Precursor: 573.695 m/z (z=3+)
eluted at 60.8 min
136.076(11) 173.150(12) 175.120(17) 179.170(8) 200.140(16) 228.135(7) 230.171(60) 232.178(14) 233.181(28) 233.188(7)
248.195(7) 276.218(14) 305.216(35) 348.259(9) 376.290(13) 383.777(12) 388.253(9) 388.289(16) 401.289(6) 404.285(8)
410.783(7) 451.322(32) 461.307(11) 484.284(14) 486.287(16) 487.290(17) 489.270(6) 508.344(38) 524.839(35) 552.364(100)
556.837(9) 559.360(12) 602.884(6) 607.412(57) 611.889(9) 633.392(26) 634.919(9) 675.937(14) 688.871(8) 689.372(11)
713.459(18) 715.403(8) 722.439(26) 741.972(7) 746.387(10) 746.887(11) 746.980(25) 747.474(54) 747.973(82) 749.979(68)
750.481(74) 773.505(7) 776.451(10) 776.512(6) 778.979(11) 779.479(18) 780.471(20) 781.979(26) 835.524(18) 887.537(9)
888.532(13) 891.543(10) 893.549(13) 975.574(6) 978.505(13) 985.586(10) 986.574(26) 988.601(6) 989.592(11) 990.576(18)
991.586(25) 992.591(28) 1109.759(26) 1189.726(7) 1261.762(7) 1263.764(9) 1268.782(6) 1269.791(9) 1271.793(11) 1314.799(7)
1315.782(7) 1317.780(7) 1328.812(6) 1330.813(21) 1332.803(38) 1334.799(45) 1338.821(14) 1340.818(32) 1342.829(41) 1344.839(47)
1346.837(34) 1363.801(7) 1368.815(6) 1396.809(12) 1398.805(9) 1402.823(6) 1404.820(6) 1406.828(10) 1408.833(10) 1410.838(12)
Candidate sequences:
1) [TMTpro]-M[Oxidation]K[TMTpro]LDVGK[TMTpro] [0.90]
Modified residues: a TMTpro tag on the N-terminus, oxidation on M1, a TMTpro tag on K2 and a TMTpro tag on K7
Theoretical neutral mass: 1718.0582 Da
Intensity explained: 17%
Backbone bonds with an ion: 5 of 6
Source protein: Extended synaptotagmin-1 (Esyt1, Q3U7R1)
Residues the ladder does not order: M1-K2
Interpreted peaks:
- 305.216: cleaved tag
- 451.322: y1
- 508.344: y2
- 552.364: precursor-64^3
- 556.837: b4^2
- 607.412: y3
- 722.439: y4
- 835.524: y5

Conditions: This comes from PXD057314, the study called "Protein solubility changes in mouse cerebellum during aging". Biological source: Mus musculus. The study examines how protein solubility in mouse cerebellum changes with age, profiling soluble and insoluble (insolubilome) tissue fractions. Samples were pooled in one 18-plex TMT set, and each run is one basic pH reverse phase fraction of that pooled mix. Conditions of this sample: run type: fraction series; material: cerebellum; fraction: 20. Protease for the digest: trypsin. Fragmentation was carried out by HCD, with Orbitrap Exploris 480 as the instrument.